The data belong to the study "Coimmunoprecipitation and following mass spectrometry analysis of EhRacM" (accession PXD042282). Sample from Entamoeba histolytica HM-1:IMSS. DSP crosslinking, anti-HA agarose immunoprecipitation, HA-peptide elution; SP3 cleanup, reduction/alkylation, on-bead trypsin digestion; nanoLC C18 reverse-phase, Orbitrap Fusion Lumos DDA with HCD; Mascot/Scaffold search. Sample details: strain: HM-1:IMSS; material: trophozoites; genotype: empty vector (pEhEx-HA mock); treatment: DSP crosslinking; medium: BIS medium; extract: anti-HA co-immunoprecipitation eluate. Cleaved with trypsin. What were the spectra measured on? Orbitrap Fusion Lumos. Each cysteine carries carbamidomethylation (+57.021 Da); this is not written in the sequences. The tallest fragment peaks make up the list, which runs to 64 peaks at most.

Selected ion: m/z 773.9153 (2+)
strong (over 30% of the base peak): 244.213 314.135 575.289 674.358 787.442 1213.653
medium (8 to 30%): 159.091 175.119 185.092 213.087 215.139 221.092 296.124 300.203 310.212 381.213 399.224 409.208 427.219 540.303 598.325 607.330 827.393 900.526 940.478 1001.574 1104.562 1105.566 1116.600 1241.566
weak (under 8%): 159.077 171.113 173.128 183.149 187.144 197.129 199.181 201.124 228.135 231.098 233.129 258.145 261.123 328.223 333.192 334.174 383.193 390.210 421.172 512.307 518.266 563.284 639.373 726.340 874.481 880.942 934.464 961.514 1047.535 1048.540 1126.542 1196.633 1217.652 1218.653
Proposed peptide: YGIPDTIIVGNTAGR [firm]
Modified residues: none
Elemental formula: C68H111N19O22
Calculated monoisotopic mass: 1545.8151 Da
Mass error: +0.6 ppm
Matched intensity: 69%
Neutral mass: 1545.816 Da
Fragment matches: 175.119: y1, 518.266: y5, 575.289: y6, 674.358: y7, 787.442: y8, 900.526: y9, 1001.574: y10, 1116.600: y11, 1213.653: y12, 607.330: y12++, 221.092: b2, 334.174: b3, 1196.633: y12-NH3, 598.325: y12-H2O++, 171.113: GI internal, 185.092: PD-CO internal, 187.144: TI-CO internal, 197.129: TI-H2O internal, 213.087: PD internal, 215.139: TI internal, 296.124: PDT-H2O internal, 310.212: TII-H2O internal, 314.135: PDT internal, 328.223: TII internal, 383.193: GIPD internal, 427.219: IPDT internal, 540.303: PDTII internal, 639.373: PDTIIV internal